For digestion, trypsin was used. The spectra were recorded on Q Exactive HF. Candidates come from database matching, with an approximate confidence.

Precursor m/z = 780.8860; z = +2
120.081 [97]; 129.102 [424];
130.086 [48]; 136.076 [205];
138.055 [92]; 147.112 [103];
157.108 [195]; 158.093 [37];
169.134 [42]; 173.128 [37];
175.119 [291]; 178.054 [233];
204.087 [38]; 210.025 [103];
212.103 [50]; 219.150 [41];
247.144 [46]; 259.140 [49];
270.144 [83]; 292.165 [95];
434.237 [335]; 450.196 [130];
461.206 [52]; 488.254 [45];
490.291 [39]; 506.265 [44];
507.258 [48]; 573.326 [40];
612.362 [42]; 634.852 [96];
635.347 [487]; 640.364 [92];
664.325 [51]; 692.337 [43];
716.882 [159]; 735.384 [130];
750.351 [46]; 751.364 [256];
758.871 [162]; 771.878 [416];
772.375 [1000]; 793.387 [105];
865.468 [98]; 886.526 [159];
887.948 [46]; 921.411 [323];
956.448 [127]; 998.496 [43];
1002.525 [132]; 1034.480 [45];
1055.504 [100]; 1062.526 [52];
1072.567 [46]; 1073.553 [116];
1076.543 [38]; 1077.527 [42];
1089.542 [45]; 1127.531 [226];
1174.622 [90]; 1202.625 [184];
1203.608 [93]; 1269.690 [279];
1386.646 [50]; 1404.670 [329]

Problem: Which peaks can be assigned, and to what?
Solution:
y1-H2O: 157.108
y1-NH3: 158.093
y1: 175.119
y2-NH3: 259.140
y4: 434.237
y8++: 461.206
a5: 612.362
b5: 640.364
y6: 664.325
p-H2O++: 771.878
p-NH3++: 772.375
y8: 921.411
b8: 998.496
y9: 1034.480
b9: 1127.531
b12: 1386.646
y12: 1404.670

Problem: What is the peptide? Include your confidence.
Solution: {"RPIC(+57.02)LPC(+57.02)TEGTTR": "near certain"}

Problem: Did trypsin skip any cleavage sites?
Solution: No site was missed.

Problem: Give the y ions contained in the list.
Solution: y1, y4, y6, y8, y9 and y12.

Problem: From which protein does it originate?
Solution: Complement factor B (CFB, P00751), residues 593 to 605.